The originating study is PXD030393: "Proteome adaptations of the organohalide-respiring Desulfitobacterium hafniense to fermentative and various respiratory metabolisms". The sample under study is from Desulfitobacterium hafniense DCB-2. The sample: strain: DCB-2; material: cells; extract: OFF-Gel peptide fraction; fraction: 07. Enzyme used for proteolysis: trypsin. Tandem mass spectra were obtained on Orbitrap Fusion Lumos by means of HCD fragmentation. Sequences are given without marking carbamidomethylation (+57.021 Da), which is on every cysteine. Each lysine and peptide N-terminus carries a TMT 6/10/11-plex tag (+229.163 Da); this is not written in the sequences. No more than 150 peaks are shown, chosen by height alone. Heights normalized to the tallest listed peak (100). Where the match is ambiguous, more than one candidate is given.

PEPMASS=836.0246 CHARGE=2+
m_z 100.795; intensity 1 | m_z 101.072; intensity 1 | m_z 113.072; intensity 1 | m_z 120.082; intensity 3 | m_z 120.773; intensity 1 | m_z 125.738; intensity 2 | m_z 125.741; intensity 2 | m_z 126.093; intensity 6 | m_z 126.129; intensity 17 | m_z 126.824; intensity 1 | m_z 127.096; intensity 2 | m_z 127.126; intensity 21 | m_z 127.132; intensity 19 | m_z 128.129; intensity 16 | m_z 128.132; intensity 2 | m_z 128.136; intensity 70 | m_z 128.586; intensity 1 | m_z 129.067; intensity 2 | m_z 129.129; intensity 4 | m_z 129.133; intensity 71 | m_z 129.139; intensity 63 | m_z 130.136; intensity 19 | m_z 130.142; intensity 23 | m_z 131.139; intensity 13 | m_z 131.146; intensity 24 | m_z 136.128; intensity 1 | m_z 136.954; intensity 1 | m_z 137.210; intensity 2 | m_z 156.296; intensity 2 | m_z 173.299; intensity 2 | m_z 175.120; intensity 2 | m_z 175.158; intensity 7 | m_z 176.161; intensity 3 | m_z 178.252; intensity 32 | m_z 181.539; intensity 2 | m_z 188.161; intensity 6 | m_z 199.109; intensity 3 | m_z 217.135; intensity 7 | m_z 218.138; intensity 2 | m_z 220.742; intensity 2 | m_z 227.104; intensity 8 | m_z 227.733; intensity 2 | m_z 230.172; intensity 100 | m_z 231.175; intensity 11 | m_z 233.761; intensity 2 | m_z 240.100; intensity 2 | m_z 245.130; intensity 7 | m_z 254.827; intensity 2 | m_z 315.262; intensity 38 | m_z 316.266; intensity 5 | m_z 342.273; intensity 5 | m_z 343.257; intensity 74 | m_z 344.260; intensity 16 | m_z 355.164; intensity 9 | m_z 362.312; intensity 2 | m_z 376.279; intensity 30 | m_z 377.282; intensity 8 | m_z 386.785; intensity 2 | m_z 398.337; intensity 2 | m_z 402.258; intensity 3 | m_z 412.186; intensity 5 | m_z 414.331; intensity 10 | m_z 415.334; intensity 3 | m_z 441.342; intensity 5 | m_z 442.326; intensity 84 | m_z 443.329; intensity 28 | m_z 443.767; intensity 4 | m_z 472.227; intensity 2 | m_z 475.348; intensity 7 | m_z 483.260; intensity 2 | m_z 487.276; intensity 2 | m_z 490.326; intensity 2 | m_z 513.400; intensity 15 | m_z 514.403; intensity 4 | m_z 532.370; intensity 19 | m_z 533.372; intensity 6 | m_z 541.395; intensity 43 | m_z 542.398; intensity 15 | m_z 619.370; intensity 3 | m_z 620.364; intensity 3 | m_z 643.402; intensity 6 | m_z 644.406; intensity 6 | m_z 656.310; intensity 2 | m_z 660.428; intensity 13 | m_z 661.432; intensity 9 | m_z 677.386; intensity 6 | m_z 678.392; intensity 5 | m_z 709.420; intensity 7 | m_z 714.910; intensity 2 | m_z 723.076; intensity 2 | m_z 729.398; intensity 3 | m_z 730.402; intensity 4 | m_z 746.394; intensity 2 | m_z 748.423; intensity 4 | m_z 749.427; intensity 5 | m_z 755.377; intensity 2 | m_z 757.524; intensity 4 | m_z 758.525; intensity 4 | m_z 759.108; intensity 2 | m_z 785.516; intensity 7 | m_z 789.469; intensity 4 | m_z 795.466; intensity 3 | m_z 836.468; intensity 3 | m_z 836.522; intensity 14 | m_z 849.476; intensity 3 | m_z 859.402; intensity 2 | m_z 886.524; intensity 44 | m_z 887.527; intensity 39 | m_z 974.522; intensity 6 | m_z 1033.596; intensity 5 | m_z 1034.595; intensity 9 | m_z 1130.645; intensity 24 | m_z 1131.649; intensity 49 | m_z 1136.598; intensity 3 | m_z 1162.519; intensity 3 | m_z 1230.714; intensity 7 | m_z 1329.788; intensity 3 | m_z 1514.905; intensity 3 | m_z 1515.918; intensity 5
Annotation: y1 376.279, y2 475.348, y3 532.370, y4 660.428, y5 789.469, y6 886.524, y6²⁺ 443.767, y7 1033.596, y8 1130.645, b1 343.257, b2 442.326, b3 541.395, b5 785.516, y4-NH3 643.402, a1 315.262, a2 414.331, a3 513.400, a5 757.524, int(PE-CO) 199.109, int(PF-CO) 217.135, int(PE) 227.104, int(PF) 245.130, int(PEQ) 355.164, int(PEQG) 412.186, int(PFPEQG) 656.310, Q immonium 101.072, F immonium 120.082, whole tag 230.172, tag reporter 126.129, tag reporter 127.126, tag reporter 127.132, tag reporter 128.129, tag reporter 128.132, tag reporter 128.136, tag reporter 129.129, tag reporter 129.133, tag reporter 129.139, tag reporter 130.136, tag reporter 130.142, tag reporter 131.139, tag reporter 131.146, int(PF-CO)+i 218.138, whole tag+i 231.175, a1+i 316.266, b1+i 344.260, y1+i 377.282, a2+i 415.334, b2+i 443.329, a3+i 514.403, y3+i 533.372, b3+i 542.398, y4+i 661.432, y6+i 887.527
Plausible peptides: {"IVVPFPEQGVK": "99%"}
Explained intensity: 79%
Bond coverage: 10 of 10
From protein: ABC transporter related (Dhaf_0345, B8G1N9)
Location: 245-255
Residues the ladder does not order: none